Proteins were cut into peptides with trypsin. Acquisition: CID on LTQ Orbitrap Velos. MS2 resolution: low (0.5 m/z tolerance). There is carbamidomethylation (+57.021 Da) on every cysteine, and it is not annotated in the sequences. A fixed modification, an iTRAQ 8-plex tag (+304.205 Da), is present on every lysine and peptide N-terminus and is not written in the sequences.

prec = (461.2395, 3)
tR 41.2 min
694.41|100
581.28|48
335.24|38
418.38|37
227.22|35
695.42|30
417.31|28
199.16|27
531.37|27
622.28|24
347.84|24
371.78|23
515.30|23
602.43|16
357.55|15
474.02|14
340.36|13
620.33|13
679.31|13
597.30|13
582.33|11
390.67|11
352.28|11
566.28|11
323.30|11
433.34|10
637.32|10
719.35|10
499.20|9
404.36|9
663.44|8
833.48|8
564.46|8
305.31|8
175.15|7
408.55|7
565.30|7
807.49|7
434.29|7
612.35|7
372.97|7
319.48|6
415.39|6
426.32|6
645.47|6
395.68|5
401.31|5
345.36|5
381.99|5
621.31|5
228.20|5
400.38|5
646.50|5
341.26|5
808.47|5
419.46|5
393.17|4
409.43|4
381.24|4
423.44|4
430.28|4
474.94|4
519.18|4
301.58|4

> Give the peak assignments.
{"175.15": "y1", "335.24": "y2", "340.36": "y6++", "371.78": "b5-H2O++", "390.67": "y7++", "417.31": "y8-H2O++", "418.38": "b1", "419.46": "b1 iso1", "426.32": "y8++", "515.30": "b8-H2O++", "531.37": "b2", "602.43": "b3", "622.28": "y5", "679.31": "y6"}

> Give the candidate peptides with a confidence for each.
LLATGGDDCR
Confidence: secure

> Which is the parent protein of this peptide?
Katanin p80 WD40 repeat-containing subunit B1 (Katnb1, A0A0G2JX20, Rattus norvegicus), residues 35 to 44.

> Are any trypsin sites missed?
Missed sites: 0.

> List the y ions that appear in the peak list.
y1, y2, y5, y6, y7 and y8.

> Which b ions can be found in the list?
b1, b2 and b3.